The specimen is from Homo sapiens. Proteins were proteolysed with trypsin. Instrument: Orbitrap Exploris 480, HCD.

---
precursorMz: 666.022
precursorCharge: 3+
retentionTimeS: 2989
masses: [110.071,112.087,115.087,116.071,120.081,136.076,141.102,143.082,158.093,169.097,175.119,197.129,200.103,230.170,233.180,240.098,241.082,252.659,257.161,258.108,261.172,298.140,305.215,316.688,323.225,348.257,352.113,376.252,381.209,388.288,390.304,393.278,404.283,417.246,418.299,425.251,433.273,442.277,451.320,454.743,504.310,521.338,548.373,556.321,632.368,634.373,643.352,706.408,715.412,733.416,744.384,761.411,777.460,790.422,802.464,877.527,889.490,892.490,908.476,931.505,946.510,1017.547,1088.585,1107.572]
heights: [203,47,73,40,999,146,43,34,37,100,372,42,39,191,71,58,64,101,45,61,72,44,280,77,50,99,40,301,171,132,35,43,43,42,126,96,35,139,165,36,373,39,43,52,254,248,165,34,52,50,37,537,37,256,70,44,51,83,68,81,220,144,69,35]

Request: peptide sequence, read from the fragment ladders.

With a charge of 3+, the precursor at m/z 666.022 amounts to 1995.044 Da as a neutral molecule.

y ions read from the C-terminal end; the starting point is water plus a proton (19.018):
y1 175.119: +156.101 = R
y ion 442.277: +267.158 = a stretch that the mass alone does not identify
y ion 556.321: +114.044 = N
y ion 643.352: +87.031 = S
y ion 790.422: +147.070 = F
y ion 889.490: +99.068 = V
y ion 946.510: +57.020 = G
y ion 1017.547: +71.037 = A
y ion 1088.585: +71.038 = A
Interval from the last y ion to the full peptide (MH+): 907.47 = a stretch that the mass alone does not identify

Here is the b series, read from the N-terminus and starting from a proton (1.007):
b1 376.252: +375.245 = A with the terminal +304.21
b2 504.310: +128.058 = Q
b3 632.368: +128.058 = Q
b4 761.411: +129.043 = E
b5 908.476: +147.065 = F
b ion 1107.572: +199.096 = possibly A + Q (order not shown)

Together the steps give (tmtpro)-AQQEFAAGVFSN<267.158>R, with each open stretch written as its mass.

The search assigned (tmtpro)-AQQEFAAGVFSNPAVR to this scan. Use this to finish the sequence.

Gap 267.158 -> PAV (267.158)
The peptide's calculated mass is 1995.050 Da.

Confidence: confident
Assignments:
175.119: y1
442.277: y4
556.321: y5
643.352: y6
790.422: y7
889.490: y8
946.510: y9
1017.547: y10
1088.585: y11
376.252: b1
504.310: b2
632.368: b3
761.411: b4
908.476: b5
1107.572: b8
158.093: y1-NH3
257.161: y2-NH3
425.251: y4-NH3
744.384: b4-NH3
348.257: a1
733.416: a4
115.087: int AA-CO
141.102: int PA-CO
143.082: int AA
169.097: int PA
200.103: int AAG
240.098: int QE-H2O
258.108: int QE
112.087: R-NH3 immonium
120.081: F immonium
305.215: tag ion